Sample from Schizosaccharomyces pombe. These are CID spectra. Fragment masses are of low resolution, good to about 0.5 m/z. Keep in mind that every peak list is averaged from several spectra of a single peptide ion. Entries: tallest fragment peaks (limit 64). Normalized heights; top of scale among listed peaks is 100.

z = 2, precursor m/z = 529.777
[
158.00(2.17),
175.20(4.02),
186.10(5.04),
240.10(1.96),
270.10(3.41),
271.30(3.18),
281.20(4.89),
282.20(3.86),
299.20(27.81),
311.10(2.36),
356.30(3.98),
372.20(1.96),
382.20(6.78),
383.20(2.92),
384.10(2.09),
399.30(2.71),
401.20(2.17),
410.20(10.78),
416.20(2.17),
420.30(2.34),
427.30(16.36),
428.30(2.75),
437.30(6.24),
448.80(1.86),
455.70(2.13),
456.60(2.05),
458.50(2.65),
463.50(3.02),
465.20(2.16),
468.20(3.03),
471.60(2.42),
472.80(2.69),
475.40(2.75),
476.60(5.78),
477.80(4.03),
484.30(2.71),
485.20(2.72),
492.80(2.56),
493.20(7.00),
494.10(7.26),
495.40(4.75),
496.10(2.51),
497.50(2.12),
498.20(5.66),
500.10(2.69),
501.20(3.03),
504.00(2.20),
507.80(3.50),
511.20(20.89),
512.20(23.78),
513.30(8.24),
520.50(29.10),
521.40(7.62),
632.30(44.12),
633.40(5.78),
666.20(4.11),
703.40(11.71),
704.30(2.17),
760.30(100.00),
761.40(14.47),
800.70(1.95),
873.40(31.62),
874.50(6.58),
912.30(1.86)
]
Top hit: NALGAPDTATK
Est. probability: 0.99
Chemical formula: C44H75N13O17
Calculated monoisotopic mass: 1057.5404 Da
Share of listed intensity explained: 62%
Bond coverage: 6 of 10
Protein: Probable nucleoporin C890.06 (SPAC890.06, Q9URX8)
Organism: Schizosaccharomyces pombe
Annotation: 420.30: y4 | 632.30: y6 | 703.40: y7 | 760.30: y8 | 873.40: y9 | 472.80: y10^2 | 186.10: b2 | 299.20: b3 | 356.30: b4 | 427.30: b5 | 281.20: b3-18 | 410.20: b5-17 | 520.50: precursor-18^2 | 428.30: b5 M+1 | 633.40: y6 M+1 | 704.30: y7 M+1 | 761.40: y8 M+1 | 874.50: y9 M+1